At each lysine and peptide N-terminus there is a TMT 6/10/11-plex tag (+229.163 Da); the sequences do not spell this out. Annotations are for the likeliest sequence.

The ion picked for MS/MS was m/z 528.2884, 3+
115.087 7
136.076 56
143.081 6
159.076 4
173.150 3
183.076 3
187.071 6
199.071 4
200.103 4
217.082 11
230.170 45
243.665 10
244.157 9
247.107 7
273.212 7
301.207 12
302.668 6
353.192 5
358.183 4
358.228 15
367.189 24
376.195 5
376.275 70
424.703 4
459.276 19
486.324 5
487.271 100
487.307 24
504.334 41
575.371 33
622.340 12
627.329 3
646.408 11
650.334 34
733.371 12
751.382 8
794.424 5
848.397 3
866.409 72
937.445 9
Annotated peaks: 376.275 [y1+]; 504.334 [y2+]; 575.371 [y3+]; 646.408 [y4+]; 301.207 [b1+]; 358.228 [b2+]; 487.271 [b3+]; 650.334 [b4+]; 751.382 [b5+]; 866.409 [b6+]; 937.445 [b7+]; 486.324 [y2-H2O+]; 487.307 [y2-NH3+]; 244.157 [y2-NH3++]; 733.371 [b5-H2O+]; 848.397 [b6-H2O+]; 273.212 [a1+]; 459.276 [a3+]; 622.340 [a4+]; 115.087 [internal-AA-CO]; 143.081 [internal-AA]; 159.076 [internal-GE-CO]; 187.071 [internal-GE]; 199.071 [internal-TD-H2O]; 200.103 [internal-AQ]; 217.082 [internal-TD]; 136.076 [imm. Y]; 230.170 [whole tag]
Proposed peptide: AGEYTDAAAQK - 99%
Modifications: only the fixed ones | Mass error: +1.9 ppm | Matched intensity: 89% | Bond coverage: 10 of 10 | Protein match: Late embryogenesis abundant protein ECP63-like domain-containing protein (KIW84_062107, A0A9D5A5D8) | Protein positions: 113-123 | Observed mass: 1581.843 Da

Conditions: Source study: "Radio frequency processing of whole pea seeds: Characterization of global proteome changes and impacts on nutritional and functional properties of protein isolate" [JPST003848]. In terms of species, the sample is from Lathyrus oleraceus subsp. oleraceus. Sample conditions: material: seed protein isolate. Digestion of the proteins employed trypsin. Instrument used: Q Exactive. Fragmentation used: HCD.